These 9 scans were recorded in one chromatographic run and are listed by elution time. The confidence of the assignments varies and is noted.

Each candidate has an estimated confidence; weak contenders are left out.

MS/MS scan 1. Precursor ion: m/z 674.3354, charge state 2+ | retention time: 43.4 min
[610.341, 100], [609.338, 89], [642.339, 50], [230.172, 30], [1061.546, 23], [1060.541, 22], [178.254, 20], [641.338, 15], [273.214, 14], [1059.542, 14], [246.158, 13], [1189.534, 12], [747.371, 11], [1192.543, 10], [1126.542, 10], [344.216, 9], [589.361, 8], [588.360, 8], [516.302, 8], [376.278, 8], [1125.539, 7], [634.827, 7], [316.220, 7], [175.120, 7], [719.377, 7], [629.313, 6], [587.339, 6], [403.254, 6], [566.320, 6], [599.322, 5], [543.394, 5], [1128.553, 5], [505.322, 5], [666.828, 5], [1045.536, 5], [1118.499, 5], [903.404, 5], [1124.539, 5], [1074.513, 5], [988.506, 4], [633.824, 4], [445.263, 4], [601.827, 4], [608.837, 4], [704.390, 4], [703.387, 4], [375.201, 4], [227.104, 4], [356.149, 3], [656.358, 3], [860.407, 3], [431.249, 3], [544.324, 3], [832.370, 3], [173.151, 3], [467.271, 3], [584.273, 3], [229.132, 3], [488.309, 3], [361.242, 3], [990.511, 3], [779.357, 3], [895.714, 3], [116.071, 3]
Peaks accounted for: 175.120 y1 +R | 246.158 y2 +A | 375.201 y3 +E | 832.370 y7 | 903.404 y8 +A | 445.263 b2 +[TMT6plex]-SQ | 516.302 b3 +A | 587.339 b4 +A | 747.371 b5 +C[Carbamidomethyl] | 229.132 y2-NH3 | 584.273 y5-NH3 | 488.309 a3 | 719.377 a5 | 230.172 intact tag
Rank 1: [TMT6plex]-SQAAC[Carbamidomethyl]PEEAR
Confidence: 0.90
Alternative assignments: nothing close
Backbone bonds with an ion: 7 of 9
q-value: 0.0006
Taxon: Desulfitobacterium hafniense

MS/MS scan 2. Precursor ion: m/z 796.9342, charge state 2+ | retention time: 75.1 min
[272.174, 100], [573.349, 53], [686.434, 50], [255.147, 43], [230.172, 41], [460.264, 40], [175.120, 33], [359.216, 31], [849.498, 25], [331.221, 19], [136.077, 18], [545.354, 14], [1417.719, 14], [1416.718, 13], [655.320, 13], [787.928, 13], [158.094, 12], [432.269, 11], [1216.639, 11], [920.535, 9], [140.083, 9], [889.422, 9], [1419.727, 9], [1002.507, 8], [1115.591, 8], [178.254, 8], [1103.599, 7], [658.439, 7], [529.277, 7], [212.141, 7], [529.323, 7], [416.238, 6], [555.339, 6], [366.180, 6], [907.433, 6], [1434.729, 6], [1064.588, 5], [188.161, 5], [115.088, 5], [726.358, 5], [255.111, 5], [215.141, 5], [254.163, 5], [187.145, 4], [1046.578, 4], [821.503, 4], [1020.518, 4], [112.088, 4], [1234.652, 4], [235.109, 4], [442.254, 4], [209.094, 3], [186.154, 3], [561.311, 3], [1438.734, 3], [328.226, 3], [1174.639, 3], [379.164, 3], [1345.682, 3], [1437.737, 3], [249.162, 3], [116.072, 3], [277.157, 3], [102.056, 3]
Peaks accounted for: -
Rank 1: none found

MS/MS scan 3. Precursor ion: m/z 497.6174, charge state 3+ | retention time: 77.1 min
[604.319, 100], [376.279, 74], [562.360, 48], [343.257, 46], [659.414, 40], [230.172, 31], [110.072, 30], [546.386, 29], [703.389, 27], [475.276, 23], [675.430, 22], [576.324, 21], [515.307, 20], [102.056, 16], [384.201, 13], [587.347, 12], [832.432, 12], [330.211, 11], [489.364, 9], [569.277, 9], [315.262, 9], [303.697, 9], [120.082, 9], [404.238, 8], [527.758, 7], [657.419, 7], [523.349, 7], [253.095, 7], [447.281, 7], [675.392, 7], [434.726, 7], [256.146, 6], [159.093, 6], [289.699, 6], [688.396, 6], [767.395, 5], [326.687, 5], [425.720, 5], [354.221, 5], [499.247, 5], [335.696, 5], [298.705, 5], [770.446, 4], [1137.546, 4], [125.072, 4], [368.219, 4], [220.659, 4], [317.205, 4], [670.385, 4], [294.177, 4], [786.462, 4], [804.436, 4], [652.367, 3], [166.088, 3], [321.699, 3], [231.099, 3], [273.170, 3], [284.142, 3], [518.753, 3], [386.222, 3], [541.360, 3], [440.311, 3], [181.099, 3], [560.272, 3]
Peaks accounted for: 376.279 y1 +K[TMT6plex] | 562.360 y2 +W | 659.414 y3 +P | 330.211 y3²⁺ | 317.205 b1 +[TMT6plex]-S | 404.238 b2 +S | 475.276 b3 +A | 604.319 b4 +E | 703.389 b5 +V | 832.432 b6 +E | 273.170 y2-NH3²⁺ | 321.699 y3-NH3²⁺ | 770.446 y4-H2O | 447.281 a3 | 576.324 a4 | 675.392 a5 | 804.436 a6 | 256.146 internal PW-CO | 284.142 internal PW | 102.056 E immonium | 159.093 W immonium | 230.172 intact tag
Rank 1: [TMT6plex]-SSAEVEPWK[TMT6plex]
Confidence: 0.99
Alternative assignments: nothing close
Backbone bonds with an ion: 8 of 8
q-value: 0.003
Taxon: Desulfitobacterium hafniense

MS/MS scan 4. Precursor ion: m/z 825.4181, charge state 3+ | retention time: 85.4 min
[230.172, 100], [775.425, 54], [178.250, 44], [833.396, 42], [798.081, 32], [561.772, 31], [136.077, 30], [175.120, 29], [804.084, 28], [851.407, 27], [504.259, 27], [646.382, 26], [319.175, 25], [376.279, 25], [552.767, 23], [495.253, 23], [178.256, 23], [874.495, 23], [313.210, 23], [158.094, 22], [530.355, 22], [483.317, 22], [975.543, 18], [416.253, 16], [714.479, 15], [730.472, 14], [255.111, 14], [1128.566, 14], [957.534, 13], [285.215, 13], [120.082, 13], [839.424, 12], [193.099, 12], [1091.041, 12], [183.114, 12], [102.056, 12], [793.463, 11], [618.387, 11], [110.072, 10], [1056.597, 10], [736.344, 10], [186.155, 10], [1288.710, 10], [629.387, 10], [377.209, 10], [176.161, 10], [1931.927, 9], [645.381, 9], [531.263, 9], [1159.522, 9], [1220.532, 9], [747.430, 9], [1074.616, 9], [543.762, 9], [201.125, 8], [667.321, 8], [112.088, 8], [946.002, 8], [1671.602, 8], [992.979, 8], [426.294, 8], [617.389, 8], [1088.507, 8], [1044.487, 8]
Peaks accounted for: -
Rank 1: unknown

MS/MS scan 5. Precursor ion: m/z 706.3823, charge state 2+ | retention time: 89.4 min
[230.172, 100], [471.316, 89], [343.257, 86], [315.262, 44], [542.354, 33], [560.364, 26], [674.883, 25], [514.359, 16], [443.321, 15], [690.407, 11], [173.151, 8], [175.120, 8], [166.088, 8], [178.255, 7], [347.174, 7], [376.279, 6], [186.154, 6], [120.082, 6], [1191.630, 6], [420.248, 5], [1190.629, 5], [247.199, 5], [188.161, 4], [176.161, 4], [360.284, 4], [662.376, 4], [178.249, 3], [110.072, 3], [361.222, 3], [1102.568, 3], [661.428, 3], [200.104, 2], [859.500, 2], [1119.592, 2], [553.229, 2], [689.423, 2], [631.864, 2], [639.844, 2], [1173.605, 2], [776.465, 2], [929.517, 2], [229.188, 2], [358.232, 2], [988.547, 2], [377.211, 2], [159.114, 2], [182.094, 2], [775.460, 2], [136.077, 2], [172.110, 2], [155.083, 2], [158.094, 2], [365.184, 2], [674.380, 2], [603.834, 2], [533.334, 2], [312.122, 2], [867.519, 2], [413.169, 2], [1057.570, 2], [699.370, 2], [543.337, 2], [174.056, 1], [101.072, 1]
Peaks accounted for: 175.120 y1 +R | 361.222 y3 +SV | 420.248 b1 +[TMT6plex]-W[Trp->Kynurenin] | 533.334 b2 +L | 662.376 b3 +E | 775.460 b4 +L | 158.094 y1-NH3 | 674.380 precursor-CH4SO²⁺ | 230.172 intact tag
Rank 1: [TMT6plex]-W[Trp->Kynurenin]LELM[Oxidation]ESVR
Confidence: 0.40
Alternative assignments: nothing close

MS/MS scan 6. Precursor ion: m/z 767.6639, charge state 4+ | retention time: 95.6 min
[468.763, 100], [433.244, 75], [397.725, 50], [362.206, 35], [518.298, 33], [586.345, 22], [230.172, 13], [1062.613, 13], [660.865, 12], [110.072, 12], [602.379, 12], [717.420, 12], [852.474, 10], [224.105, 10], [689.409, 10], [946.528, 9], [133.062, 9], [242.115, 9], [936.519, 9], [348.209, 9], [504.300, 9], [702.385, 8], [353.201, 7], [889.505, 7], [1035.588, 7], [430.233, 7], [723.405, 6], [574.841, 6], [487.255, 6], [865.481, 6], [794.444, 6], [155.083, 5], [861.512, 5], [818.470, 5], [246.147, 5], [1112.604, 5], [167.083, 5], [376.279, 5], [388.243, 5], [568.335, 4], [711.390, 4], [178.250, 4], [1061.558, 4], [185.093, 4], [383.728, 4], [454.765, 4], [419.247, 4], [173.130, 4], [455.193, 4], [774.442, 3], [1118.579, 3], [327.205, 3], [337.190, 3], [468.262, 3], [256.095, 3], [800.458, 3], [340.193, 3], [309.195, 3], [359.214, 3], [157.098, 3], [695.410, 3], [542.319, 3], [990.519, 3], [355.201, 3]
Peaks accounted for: 133.062 y1 +N | 246.147 y2 +L | 430.233 y4 +PS | 487.255 y5 +G | 388.243 b2 +[TMT6plex]-GT | 586.345 b4 +PT | 723.405 b5 +H | 362.206 b5²⁺ | 794.444 b6 +A | 397.725 b6²⁺ | 865.481 b7 +A | 433.244 b7²⁺ | 936.519 b8 +A | 468.763 b8²⁺ | 1035.588 b9 +V | 518.298 b9²⁺ | 574.841 b10²⁺ +I | 660.865 b12²⁺ +GD | 711.390 b13²⁺ +T | 568.335 b4-H2O | 353.201 b5-H2O²⁺ | 702.385 b13-H2O²⁺ | 695.410 a5 | 155.083 internal GP | 157.098 internal VG | 167.083 internal PS-H2O | 185.093 internal PS | 224.105 internal GPS-H2O | 242.115 internal GPS | 355.201 internal GPSL | 717.420 internal DPFK[TMT6plex] | 818.470 internal PFK[TMT6plex]DT | 889.505 internal PFK[TMT6plex]DTA | 110.072 H immonium | 230.172 intact tag
Rank 1: [TMT6plex]-GTPTHAAAVIGDTVGDPFK[TMT6plex]DTAGPSLN
Confidence: 0.99
Alternative assignments: nothing close
Backbone bonds with an ion: 14 of 26
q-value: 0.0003
Taxon: Desulfitobacterium hafniense

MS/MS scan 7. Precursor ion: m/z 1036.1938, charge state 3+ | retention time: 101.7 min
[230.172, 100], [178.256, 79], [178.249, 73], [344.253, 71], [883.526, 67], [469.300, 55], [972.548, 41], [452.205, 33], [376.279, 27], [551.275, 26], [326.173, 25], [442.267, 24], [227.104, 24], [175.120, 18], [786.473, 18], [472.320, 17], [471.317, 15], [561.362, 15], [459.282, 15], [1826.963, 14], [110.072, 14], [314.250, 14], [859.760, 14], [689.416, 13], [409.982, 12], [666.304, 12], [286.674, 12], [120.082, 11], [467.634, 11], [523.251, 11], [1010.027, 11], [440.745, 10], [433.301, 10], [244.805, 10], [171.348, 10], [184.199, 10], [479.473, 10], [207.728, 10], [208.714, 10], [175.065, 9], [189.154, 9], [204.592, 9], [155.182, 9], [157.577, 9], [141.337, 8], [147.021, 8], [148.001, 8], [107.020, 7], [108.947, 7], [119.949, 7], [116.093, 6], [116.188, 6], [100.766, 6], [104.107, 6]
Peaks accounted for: 376.279 y1 +K[TMT6plex] | 433.301 y2 +G | 561.362 y3 +Q | 689.416 y4 +Q | 786.473 y5 +P | 883.526 y6 +P | 442.267 y6²⁺ | 452.205 b2 +[TMT6plex]-AC[Trioxidation] | 551.275 b3 +V | 666.304 b4 +D | 326.173 internal VPE | 110.072 H immonium | 120.082 F immonium | 230.172 intact tag
Rank 1: [TMT6plex]-AC[Trioxidation]VDAC[Carbamidomethyl]PSHAISFVPEVYPPQQGK[TMT6plex]
Confidence: 0.40
Alternative assignments: nothing close

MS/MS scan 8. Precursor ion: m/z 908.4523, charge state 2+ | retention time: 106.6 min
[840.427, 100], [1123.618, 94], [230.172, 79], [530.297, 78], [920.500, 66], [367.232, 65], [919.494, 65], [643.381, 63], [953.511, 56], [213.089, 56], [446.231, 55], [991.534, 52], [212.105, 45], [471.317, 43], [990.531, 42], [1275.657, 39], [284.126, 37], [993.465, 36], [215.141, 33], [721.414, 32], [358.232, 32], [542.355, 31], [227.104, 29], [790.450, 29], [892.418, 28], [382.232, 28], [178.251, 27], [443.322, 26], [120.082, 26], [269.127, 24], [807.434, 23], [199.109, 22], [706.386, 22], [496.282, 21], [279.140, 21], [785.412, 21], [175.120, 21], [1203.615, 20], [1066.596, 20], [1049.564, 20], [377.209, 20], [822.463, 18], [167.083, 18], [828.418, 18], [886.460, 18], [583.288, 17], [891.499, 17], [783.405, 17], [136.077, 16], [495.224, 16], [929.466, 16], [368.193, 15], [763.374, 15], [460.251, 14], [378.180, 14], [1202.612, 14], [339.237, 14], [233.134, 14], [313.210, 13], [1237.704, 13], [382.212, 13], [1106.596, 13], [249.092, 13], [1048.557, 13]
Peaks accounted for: 279.140 y2 +M[Oxidation]I | 367.232 b1 +[TMT6plex]-H | 530.297 b2 +Y | 643.381 b3 +I | 790.450 b4 +F | 919.494 b5 +E | 990.531 b6 +A | 1202.612 b8 +PD | 215.141 y2-CH4SO | 339.237 a1 | 891.499 a5 | 284.126 internal APD | 120.082 F immonium | 136.077 Y immonium | 230.172 intact tag | 920.500 b5 iso1 | 991.534 b6 iso1
Rank 1: [TMT6plex]-HYIFEAPDFSTM[Oxidation]I
Confidence: 0.99
Alternative assignments: nothing close
Backbone bonds with an ion: 8 of 12
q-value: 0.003
Taxon: Desulfitobacterium hafniense

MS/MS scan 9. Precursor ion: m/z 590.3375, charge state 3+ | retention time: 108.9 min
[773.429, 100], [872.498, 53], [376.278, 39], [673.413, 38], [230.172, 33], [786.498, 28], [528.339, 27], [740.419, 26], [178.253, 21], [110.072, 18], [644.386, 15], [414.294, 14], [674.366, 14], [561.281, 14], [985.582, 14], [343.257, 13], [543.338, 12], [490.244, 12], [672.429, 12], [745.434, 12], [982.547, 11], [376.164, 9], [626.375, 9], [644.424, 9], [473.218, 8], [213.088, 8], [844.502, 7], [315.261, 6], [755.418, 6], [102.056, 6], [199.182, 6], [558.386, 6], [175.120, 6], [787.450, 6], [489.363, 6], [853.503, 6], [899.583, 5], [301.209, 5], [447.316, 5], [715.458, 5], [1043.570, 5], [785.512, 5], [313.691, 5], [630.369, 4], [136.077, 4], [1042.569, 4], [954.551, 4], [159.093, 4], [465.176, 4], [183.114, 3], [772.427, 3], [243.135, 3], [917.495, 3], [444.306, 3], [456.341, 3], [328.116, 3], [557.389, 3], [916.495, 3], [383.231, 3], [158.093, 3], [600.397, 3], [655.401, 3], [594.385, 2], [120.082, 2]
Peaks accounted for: 175.120 y1 +R | 490.244 y3 +PW[Dioxidation] | 561.281 y4 +A | 674.366 y5 +I | 787.450 y6 +I | 916.495 y7 +E | 301.209 b1 +[TMT6plex]-A | 414.294 b2 +L | 528.339 b3 +N | 740.419 b5 +PD | 853.503 b6 +L | 982.547 b7 +E | 158.093 y1-NH3 | 376.164 y2-NH3 | 473.218 y3-NH3 | 954.551 a7 | 102.056 E immonium | 159.093 W immonium | 230.172 intact tag | 917.495 y7 iso1
Rank 1: [TMT6plex]-ALNPDLEIIAPW[Dioxidation]R
Confidence: 0.90
Alternative assignments: nothing close
Backbone bonds with an ion: 10 of 12
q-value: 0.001
Taxon: Desulfitobacterium hafniense

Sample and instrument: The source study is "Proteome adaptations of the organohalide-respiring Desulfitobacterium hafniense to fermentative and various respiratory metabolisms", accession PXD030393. Species sampled: Desulfitobacterium hafniense DCB-2. Conditions of this sample: strain: DCB-2; material: cells; extract: OFF-Gel peptide fraction; fraction: 02. The proteins were cleaved with trypsin. Spectra were acquired by HCD fragmentation; the instrument was Orbitrap Fusion Lumos.